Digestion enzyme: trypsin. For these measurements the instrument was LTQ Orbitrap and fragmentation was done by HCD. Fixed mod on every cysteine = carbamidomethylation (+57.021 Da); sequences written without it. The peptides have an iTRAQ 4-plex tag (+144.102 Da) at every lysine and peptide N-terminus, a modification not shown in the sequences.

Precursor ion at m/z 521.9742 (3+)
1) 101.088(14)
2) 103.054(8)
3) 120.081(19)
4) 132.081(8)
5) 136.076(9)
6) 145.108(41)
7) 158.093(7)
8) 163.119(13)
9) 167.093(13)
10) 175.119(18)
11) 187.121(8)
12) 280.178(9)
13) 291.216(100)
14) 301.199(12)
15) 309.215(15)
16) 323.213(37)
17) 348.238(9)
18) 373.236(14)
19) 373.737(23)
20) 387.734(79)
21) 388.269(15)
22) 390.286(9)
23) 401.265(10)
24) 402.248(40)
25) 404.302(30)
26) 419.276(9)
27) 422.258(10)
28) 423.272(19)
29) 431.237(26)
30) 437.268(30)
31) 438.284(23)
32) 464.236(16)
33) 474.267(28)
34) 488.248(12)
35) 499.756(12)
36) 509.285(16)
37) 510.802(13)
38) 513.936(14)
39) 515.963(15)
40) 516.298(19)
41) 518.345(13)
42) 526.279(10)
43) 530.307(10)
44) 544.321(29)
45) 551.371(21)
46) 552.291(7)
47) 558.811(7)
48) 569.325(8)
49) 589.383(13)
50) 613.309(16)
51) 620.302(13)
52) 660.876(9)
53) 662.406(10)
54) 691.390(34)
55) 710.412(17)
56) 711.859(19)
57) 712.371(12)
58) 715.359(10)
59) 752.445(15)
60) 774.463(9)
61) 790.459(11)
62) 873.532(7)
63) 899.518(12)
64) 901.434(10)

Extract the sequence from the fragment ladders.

With a charge of 3+, the precursor at m/z 521.9742 amounts to 1562.901 Da as a neutral molecule.

y series (read from the C-terminus; start 19.018, water plus a proton):
y1 175.119: +156.101 = R
y3 431.237: +256.118 = tentatively Q + Q
y4 544.321: +113.084 = L/I
y5 691.390: +147.069 = F
y6 790.459: +99.069 = V
Gap between the last y ion and the whole peptide (MH+): 773.45 = residues left unassigned

Start at 1.007 (a proton) and follow the b series from the N-terminus:
b ion 774.463: +773.456 = residues left unassigned
b ion 873.532: +99.069 = V

Putting the steps together: [773.456 Da]VFL[256.118 Da]R. This is not a full sequence. Mass does not tell L from I, so L stands for either.

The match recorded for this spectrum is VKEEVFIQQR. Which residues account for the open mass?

Gap 773.456 -> [iTRAQ4plex]-VK[iTRAQ4plex]EE (773.453)
Gap 256.118 -> QQ (256.117)
Peptide mass: 1562.902 Da (calculated).

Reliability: very strong
What each peak is:
* 387.73 = b4++
* 145.11 = tag ion
* 323.21 = b3++
* 691.39 = y5
* 437.27 = b5++
* 544.32 = y4
* 431.24 = y3
* 516.30 = prec-NH3+++
* 120.08 = immonium F
* 175.12 = y1
* 510.80 = b6++
* 790.46 = y6
* 660.88 = y9++
* 774.46 = b4
* 873.53 = b5
* 158.09 = y1-NH3